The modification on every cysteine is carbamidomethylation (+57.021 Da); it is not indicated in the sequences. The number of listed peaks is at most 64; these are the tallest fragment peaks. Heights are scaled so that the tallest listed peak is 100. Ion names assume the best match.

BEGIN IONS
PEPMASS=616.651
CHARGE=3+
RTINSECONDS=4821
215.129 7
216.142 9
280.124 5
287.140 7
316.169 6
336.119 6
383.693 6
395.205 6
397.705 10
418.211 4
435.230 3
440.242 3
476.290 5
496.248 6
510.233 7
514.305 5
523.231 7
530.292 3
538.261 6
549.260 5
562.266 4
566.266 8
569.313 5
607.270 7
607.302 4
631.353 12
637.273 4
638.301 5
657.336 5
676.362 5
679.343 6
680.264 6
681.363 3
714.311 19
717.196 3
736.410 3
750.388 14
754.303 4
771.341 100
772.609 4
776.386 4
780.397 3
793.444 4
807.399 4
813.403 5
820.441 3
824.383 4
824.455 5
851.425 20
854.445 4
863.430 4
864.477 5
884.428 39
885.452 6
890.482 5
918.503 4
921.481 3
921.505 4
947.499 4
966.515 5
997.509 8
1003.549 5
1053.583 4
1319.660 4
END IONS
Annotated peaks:
395.205 y3 +YGR
510.233 y4 +D
714.311 y6 +GF
771.341 y7 +G
884.428 y8 +L
997.509 y9 +I
530.292 b5
631.353 b6 +T
851.425 b8 +YG
754.303 y7-NH3
776.386 b7-H2O
336.119 int(DYG)
679.343 int(PFTYGI)
Interpretation: TIAPFTYGILGGFDYGR
ID confidence: 99%
Modified residues: none; Calculated monoisotopic mass: 1846.9254 Da; Intensity explained: 47%; Bond coverage: 8 of 16; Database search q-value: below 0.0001; Protein's organism: Flavobacterium johnsoniae; Observed mass: 1846.931 Da; Residues whose order the peaks leave open: T1-F5, Y7-G8, G12-F13, Y15-R17

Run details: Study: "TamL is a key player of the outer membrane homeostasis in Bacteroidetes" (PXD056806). Species of origin: Flavobacterium johnsoniae. The sample: medium: CYE medium. Protein cleavage by trypsin. Spectrometer: timsTOF Pro.